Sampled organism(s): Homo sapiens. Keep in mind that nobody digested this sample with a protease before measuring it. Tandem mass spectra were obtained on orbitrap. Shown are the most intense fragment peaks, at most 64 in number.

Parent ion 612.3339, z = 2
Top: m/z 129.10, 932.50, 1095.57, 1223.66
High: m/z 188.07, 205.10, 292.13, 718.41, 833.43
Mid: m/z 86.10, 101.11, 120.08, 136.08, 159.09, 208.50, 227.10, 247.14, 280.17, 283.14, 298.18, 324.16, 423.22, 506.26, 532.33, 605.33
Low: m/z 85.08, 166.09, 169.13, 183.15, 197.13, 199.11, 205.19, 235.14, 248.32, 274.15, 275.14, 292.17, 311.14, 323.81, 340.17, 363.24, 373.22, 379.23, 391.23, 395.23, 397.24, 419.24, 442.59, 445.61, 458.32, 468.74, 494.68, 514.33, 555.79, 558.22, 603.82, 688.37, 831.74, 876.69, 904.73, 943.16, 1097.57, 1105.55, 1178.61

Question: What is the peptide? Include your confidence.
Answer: {"KYVDWIRMI": "high, 99%"}

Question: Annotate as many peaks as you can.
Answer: y7 at 932.50, y8 at 1095.57, prec at 1223.66, y6 at 833.43, y5 at 718.41, Imm-Y at 136.08, b4 at 506.26, y4 at 532.33, Imm-L/I at 86.10, Imm-W at 159.09, a1 at 101.11, prec-NH3++ at 603.82, b2-NH3 at 275.14, b2 at 292.17, b2-H2O at 274.15, y3 at 419.24, b3 at 391.23, b3-H2O at 373.22, a3 at 363.24

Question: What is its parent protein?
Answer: Kallikrein-12 (KLK12, Q9UKR0), residues 236 to 244.

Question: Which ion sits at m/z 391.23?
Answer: m/z: 391.23 | Ion: b3 | Description: the first 3 residues (KYV), charge 1+

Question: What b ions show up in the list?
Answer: b2, b3 and b4.